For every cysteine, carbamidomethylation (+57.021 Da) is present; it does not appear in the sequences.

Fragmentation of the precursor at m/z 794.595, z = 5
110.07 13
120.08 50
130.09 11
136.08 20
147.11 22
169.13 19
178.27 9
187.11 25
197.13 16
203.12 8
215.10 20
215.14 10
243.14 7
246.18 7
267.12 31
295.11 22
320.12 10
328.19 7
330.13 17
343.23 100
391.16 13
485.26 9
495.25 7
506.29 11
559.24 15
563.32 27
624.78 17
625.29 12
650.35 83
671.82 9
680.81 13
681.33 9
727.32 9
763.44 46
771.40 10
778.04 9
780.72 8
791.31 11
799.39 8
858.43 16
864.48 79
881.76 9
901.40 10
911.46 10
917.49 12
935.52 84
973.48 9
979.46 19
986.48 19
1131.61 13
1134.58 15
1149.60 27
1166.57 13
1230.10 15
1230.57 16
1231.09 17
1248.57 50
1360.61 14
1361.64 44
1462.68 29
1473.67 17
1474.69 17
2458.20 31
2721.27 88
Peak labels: 147.11 = y1 +K, 246.18 = y2 +V, 343.23 = y3 +P, 506.29 = y4 +Y, 563.32 = y5 +G, 650.35 = y6 +S, 763.44 = y7 +L, 864.48 = y8 +T, 935.52 = y9 +A, 1149.60 = y11 +DV, 295.11 = b2 +M[+15.9949]F, 791.31 = b7, 1360.61 = b12, 680.81 = b12++, 1473.67 = b13 +L, 979.46 = b17++, 1230.10 = b22++, 2721.27 = b24 +FD, 130.09 = y1-NH3, 917.49 = y9-H2O, 1131.61 = y11-H2O, 1134.58 = y21-H2O++, 727.32 = b7-CH4SO, 267.12 = a2, 169.13 = internal-PV-CO, 187.11 = internal-DV-CO, 197.13 = internal-PV, 215.10 = internal-DV, 215.14 = internal-TL, 320.12 = internal-GFD, 330.13 = internal-DVD, 391.16 = internal-AGFD, 485.26 = internal-PLHH, 110.07 = immonium H, 120.08 = immonium F, 136.08 = immonium Y
Possible peptides:
1. M[+15.9949]FSTGNHPVEMLLPLHHLMEAGFDVDVATLSGYPVK - 90%
Calculated monoisotopic mass: 3967.9311 Da
Share of listed intensity explained: 70%
Species: Staphylococcus aureus
Measured neutral mass: 3967.939 Da

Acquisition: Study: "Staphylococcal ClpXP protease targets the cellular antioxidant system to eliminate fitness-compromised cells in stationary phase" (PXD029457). Species sampled: Staphylococcus aureus. The study asks how Staphylococcus aureus maintains population fitness in stationary phase after growth with excess glucose, proposing that acetate-induced protein damage triggers ClpXP-dependent cell death by degrading antioxidant capacity. Proteomes of a clpP mutant and wild type were compared in stationary phase, with three biological replicates per group. Digestion was done with trypsin. Data acquired on Orbitrap Fusion Lumos.